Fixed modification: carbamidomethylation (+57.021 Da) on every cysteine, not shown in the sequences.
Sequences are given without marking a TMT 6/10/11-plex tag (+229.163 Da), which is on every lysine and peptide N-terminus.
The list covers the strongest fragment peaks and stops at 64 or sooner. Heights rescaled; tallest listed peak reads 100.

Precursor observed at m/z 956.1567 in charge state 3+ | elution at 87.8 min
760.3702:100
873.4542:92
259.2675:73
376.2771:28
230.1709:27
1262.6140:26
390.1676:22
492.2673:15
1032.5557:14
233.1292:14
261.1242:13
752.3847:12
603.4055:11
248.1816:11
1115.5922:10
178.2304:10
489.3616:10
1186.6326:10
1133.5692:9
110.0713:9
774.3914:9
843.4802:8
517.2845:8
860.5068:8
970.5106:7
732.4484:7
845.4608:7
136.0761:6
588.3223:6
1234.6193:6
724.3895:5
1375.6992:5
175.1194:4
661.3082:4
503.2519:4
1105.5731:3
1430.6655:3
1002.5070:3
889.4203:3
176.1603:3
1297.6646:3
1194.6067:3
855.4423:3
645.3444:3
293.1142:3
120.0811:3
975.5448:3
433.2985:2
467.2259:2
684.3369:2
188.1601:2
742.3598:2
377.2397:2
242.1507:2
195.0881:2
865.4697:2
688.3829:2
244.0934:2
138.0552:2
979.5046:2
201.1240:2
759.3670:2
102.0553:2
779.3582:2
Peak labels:
y1 376.2771
y2 489.3616
y3 603.4055
y4 732.4484
y5 860.5068
y7 1032.5557
b3 517.2845
b4 588.3223
b5 645.3444
b6 760.3702
b7 873.4542
b8 970.5106
b9 1133.5692
b10 1262.6140
b11 1375.6992
y5-NH3 843.4802
y8-CH4SO 1115.5922
y9-CH4SO 1186.6326
b6-H2O 742.3598
b7-H2O 855.4423
a7 845.4608
a9 1105.5731
a10 1234.6193
internal-PY-CO 233.1292
internal-LQ 242.1507
internal-DQ 244.0934
internal-PY 261.1242
internal-YE 293.1142
internal-PYE 390.1676
internal-LPYE 503.2519
imm(E) 102.0553
imm(Y) 136.0761
whole tag 230.1709
Peptide call: TGEAGDLPYEILQAM(+15.99)GDQENIK, confident
Backbone bonds with an ion: 15 of 21
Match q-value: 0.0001
Protein match: PTS system glucose-specific EIICBA component (ptsG, P20166)
Taxon: Bacillus subtilis
Precursor neutral mass: 2865.448 Da

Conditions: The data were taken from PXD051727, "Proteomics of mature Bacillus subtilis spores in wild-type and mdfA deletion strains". The analysed material came from Bacillus subtilis PY79. Conditions of this sample: strain: PY79; material: mature spores; extract: high pH reversed-phase peptide fraction; fraction: 3. enzyme=trypsin. Spectra from Orbitrap Fusion.